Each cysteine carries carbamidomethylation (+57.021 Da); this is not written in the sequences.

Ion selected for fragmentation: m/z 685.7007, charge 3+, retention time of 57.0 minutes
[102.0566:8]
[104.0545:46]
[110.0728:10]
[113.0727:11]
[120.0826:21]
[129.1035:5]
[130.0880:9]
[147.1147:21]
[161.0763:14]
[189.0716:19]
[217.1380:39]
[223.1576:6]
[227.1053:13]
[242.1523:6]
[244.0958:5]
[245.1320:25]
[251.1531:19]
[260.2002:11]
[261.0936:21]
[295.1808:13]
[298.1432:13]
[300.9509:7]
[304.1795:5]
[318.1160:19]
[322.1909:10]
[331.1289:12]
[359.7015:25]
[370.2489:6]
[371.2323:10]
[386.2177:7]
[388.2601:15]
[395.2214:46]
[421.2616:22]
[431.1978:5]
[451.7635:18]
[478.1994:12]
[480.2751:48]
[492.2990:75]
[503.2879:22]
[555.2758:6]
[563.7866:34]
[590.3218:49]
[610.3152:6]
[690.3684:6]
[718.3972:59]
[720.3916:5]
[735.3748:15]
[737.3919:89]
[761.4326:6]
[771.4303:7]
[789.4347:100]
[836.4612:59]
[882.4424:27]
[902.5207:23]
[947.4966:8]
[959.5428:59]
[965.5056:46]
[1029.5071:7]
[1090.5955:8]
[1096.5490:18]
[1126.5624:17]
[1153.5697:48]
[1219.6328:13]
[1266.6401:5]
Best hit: HLAVAPEALGMEVFSDQIK
Confidence: 0.99
Modified residues: none; Bond coverage: 17 of 18; Precursor neutral mass: 2054.080 Da
Annotated peaks: immonium E 102.0566, immonium M 104.0545, immonium H 110.0728, immonium F 120.0826, y1-H2O 129.1035, y1-NH3 130.0880, y1 147.1147, GM-CO internal 161.0763, GM internal 189.0716, a2 223.1576, PE internal 227.1053, QI internal 242.1523, DQ internal 244.0958, b2 251.1531, y2 260.2002, ME internal 261.0936, b6^2 295.1808, APE internal 298.1432, b3-H2O 304.1795, GME internal 318.1160, b3 322.1909, SDQ internal 331.1289, b7^2 359.7015, y3-H2O 370.2489, y3-NH3 371.2323, b8-H2O^2 386.2177, y3 388.2601, b8^2 395.2214, b4 421.2616, LGME internal 431.1978, b9^2 451.7635, FSDQ internal 478.1994, b10^2 480.2751, b5 492.2990, y4 503.2879, y5 590.3218, b12^2 610.3152, b7 718.3972, y6 737.3919, b8-H2O 771.4303, b8 789.4347, y7 836.4612, b9 902.5207, y8-H2O 947.4966, b10 959.5428, y8 965.5056, y9 1096.5490, y10 1153.5697, b12 1219.6328

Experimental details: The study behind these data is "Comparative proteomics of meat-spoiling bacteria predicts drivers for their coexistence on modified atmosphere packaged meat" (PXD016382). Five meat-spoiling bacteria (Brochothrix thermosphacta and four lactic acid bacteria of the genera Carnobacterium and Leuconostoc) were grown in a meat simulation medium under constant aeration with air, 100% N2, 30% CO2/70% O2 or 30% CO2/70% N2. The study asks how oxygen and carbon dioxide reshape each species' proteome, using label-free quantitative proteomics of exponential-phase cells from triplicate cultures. Sample details: material: bacterial cells; medium: meat simulation medium; time: exponential growth phase. Proteolysis: trypsin. Acquisition: HCD on Q Exactive HF-X.